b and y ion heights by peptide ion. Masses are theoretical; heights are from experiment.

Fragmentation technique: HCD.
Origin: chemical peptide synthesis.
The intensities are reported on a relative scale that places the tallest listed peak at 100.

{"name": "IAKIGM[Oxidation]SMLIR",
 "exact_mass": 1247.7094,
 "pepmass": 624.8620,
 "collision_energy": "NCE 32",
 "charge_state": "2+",
 "peaks": [[175.119, 25, "y1"], [185.128, 11, "b2"], [288.203, 5, "y2"], [313.223, 29, "b3"], [401.287, 4, "y3"], [426.307, 42, "b4"], [483.329, 5, "b5"], [532.328, 4, "y4"], [532.801, 84, "y9^2+"], [568.320, 42, "y10^2+"], [619.360, 13, "y5"], [630.364, 2, "b6"], [766.395, 8, "y6"], [823.416, 100, "y7"], [936.501, 66, "y8"], [961.521, 3, "b9"], [1064.595, 13, "y9"], [1074.605, 2, "b10"], [1135.633, 3, "y10"]]}

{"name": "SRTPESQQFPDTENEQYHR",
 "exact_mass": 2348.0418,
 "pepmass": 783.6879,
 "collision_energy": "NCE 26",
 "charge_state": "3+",
 "peaks": [[175.119, 9, "y1"], [244.140, 2, "b2"], [312.178, 9, "y2"], [345.188, 3, "b3"], [393.691, 7, "b7^2+"], [423.696, 8, "y6^2+"], [457.720, 43, "b8^2+"], [475.241, 10, "y3"], [488.218, 2, "y7^2+"], [531.254, 41, "b9^2+"], [538.741, 20, "y8^2+"], [571.283, 16, "b5"], [603.300, 9, "y4"], [637.294, 3, "b11^2+"], [644.781, 100, "y10^2+"], [658.315, 7, "b6"], [718.315, 30, "y11^2+"], [732.342, 4, "y5"], [752.339, 3, "b13^2+"], [786.374, 17, "b7"], [846.374, 16, "y13^2+"], [846.385, 16, "y6"], [889.890, 3, "y14^2+"], [914.433, 58, "b8"], [975.428, 11, "y7"], [1019.443, 3, "b17^2+"], [1053.462, 3, "y17^2+"], [1061.501, 62, "b9"], [1076.476, 9, "y8"], [1087.972, 7, "b18^2+"], [1191.503, 10, "y9"], [1273.581, 7, "b11"], [1288.555, 91, "y10"], [1435.624, 6, "y11"], [1503.671, 2, "b13"]]}

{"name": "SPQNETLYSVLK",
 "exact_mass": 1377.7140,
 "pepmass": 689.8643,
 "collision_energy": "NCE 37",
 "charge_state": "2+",
 "peaks": [[147.113, 84, "y1"], [185.092, 65, "b2"], [260.197, 100, "y2"], [313.151, 24, "b3"], [359.265, 26, "y3"], [427.194, 16, "b4"], [446.297, 72, "y4"], [556.236, 15, "b5"], [609.361, 68, "y5"], [646.348, 12, "y11^2+"], [657.284, 10, "b6"], [722.445, 32, "y6"], [770.368, 11, "b7"], [823.492, 40, "y7"], [933.431, 6, "b8"], [952.535, 22, "y8"], [1066.578, 40, "y9"], [1194.636, 14, "y10"]]}

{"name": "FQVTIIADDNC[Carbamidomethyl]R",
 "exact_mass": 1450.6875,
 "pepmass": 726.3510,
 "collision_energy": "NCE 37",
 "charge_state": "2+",
 "peaks": [[175.119, 72, "y1"], [276.134, 100, "b2"], [375.203, 10, "b3"], [449.193, 52, "y3"], [564.219, 40, "y4"], [679.246, 16, "y5"], [750.284, 35, "y6"], [863.368, 52, "y7"], [976.452, 20, "y8"], [1077.499, 44, "y9"], [1176.568, 36, "y10"]]}

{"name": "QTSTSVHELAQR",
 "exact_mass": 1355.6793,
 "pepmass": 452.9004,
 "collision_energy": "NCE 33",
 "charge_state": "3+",
 "peaks": [[175.119, 39, "y1"], [230.114, 7, "b2"], [303.178, 7, "y2"], [374.215, 23, "y3"], [377.204, 100, "y6^2+"], [426.738, 13, "y7^2+"], [470.254, 51, "y8^2+"], [487.299, 40, "y4"], [492.243, 12, "b9^2+"], [520.778, 38, "y9^2+"], [564.294, 69, "y10^2+"], [614.818, 12, "y11^2+"], [616.341, 59, "y5"], [753.400, 35, "y6"], [939.501, 6, "y8"]]}

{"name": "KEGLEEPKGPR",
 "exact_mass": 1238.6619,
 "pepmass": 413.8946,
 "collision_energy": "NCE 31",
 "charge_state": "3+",
 "peaks": [[175.119, 43, "y1"], [272.172, 14, "y2"], [277.674, 100, "y5^2+"], [329.193, 68, "y3"], [457.288, 38, "y4"], [463.259, 11, "y8^2+"], [491.769, 51, "y9^2+"], [554.341, 78, "y5"], [556.291, 72, "y10^2+"], [557.293, 13, "b5"], [683.383, 19, "y6"], [686.336, 15, "b6"], [812.426, 24, "y7"]]}

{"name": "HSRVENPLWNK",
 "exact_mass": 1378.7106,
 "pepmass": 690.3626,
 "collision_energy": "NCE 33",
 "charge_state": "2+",
 "peaks": [[147.113, 21, "y1"], [225.098, 4, "b2"], [261.156, 75, "y2"], [362.180, 24, "b6^2+"], [381.199, 6, "b3"], [410.707, 83, "b7^2+"], [447.235, 48, "y3"], [467.249, 52, "b8^2+"], [480.268, 2, "b4"], [560.288, 28, "b9^2+"], [609.310, 22, "b5"], [617.310, 23, "b10^2+"], [621.833, 4, "y10^2+"], [657.372, 16, "y5"], [723.353, 66, "b6"], [771.415, 5, "y6"], [820.406, 6, "b7"], [933.490, 100, "b8"], [999.526, 2, "y8"], [1119.569, 45, "b9"], [1155.627, 2, "y9"], [1233.612, 11, "b10"], [1242.659, 4, "y10"]]}

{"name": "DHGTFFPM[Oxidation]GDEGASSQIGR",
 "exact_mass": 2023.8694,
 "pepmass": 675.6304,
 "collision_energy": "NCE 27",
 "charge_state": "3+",
 "peaks": [[175.119, 6, "y1"], [232.140, 19, "y2"], [253.093, 7, "b2"], [345.224, 10, "y3"], [401.680, 14, "b7^2+"], [411.162, 5, "b4"], [475.197, 8, "b8^2+"], [558.231, 19, "b5"], [560.315, 21, "y5"], [561.221, 5, "b10^2+"], [612.270, 3, "y12^2+"], [625.743, 4, "b11^2+"], [647.347, 59, "y6"], [660.796, 66, "y13^2+"], [689.772, 6, "b13^2+"], [705.299, 100, "b6"], [718.384, 15, "y7"], [775.406, 50, "y8"], [904.448, 16, "y9"], [949.387, 11, "b8"], [1076.497, 20, "y11"], [1223.532, 5, "y12"]]}

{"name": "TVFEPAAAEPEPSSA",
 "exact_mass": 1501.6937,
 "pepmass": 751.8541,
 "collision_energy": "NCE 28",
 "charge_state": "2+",
 "peaks": [[177.087, 14, "y2"], [201.123, 23, "b2"], [361.172, 100, "y4"], [587.267, 41, "y6"], [716.361, 24, "b7"], [787.398, 13, "b8"], [916.441, 23, "b9"], [1026.474, 22, "y11"], [1142.536, 13, "b11"]]}

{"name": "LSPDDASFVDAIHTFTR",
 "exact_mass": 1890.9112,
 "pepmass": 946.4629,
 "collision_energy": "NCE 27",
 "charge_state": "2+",
 "peaks": [[175.119, 3, "y1"], [201.123, 2, "b2"], [276.167, 4, "y2"], [423.235, 6, "y3"], [524.283, 10, "y4"], [528.230, 2, "b5"], [599.267, 4, "b6"], [647.333, 1, "y11^2+"], [661.342, 26, "y5"], [682.852, 5, "y12^2+"], [686.299, 2, "b7"], [740.365, 5, "y13^2+"], [774.426, 7, "y6"], [797.878, 3, "y14^2+"], [833.368, 3, "b8"], [845.463, 13, "y7"], [846.405, 100, "y15^2+"], [889.921, 13, "y16^2+"], [932.436, 3, "b9"], [960.490, 24, "y8"], [1047.463, 2, "b10"], [1059.558, 19, "y9"], [1118.500, 2, "b11"], [1206.627, 17, "y10"], [1293.659, 20, "y11"], [1364.696, 8, "y12"], [1368.643, 3, "b13"], [1479.723, 3, "y13"], [1594.750, 2, "y14"], [1691.802, 3, "y15"]]}

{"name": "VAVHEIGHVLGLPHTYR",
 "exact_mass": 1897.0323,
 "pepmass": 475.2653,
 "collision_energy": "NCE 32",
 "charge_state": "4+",
 "peaks": [[171.113, 32, "b2"], [175.119, 8, "y1"], [270.181, 10, "b3"], [288.648, 13, "y4^2+"], [337.174, 87, "y5^2+"], [338.182, 8, "y2"], [393.716, 10, "y6^2+"], [398.224, 6, "y10^3+"], [407.240, 7, "b4"], [417.232, 2, "y11^3+"], [422.227, 59, "y7^2+"], [439.230, 36, "y3"], [454.926, 2, "y12^3+"], [471.761, 13, "b9^2+"], [478.769, 30, "y8^2+"], [487.277, 1, "b14^3+"], [497.940, 5, "y13^3+"], [528.303, 11, "y9^2+"], [536.283, 13, "b5"], [543.627, 33, "y14^3+"], [556.814, 18, "b11^2+"], [576.289, 24, "y4"], [576.650, 7, "y15^3+"], [596.833, 2, "y10^2+"], [600.329, 8, "y16^3+"], [613.356, 5, "b12^2+"], [625.344, 5, "y11^2+"], [649.367, 1, "b6"], [673.342, 100, "y5"], [681.886, 7, "y12^2+"], [706.388, 14, "b7"], [746.407, 10, "y13^2+"], [786.426, 7, "y6"], [814.936, 4, "y14^2+"], [843.447, 51, "y7"], [956.531, 34, "y8"], [1055.600, 9, "y9"]]}

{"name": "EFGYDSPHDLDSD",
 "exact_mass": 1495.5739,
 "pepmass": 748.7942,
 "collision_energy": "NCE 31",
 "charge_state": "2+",
 "peaks": [[134.045, 47, "y1"], [221.077, 85, "y2"], [277.118, 37, "b2"], [334.140, 29, "b3"], [701.274, 68, "y6"], [798.326, 98, "y7"], [885.358, 57, "y8"], [1000.385, 100, "y9"], [1163.449, 14, "y10"], [1220.470, 78, "y11"]]}

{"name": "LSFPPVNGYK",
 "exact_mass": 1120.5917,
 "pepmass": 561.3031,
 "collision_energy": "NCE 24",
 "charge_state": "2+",
 "peaks": [[147.113, 4, "y1"], [201.123, 37, "b2"], [348.192, 8, "b3"], [367.198, 2, "y3"], [387.711, 54, "y7^2+"], [445.245, 2, "b4"], [461.245, 45, "y8^2+"], [641.366, 1, "b6"], [677.362, 23, "y6"], [774.414, 100, "y7"], [921.483, 16, "y8"], [1008.515, 11, "y9"]]}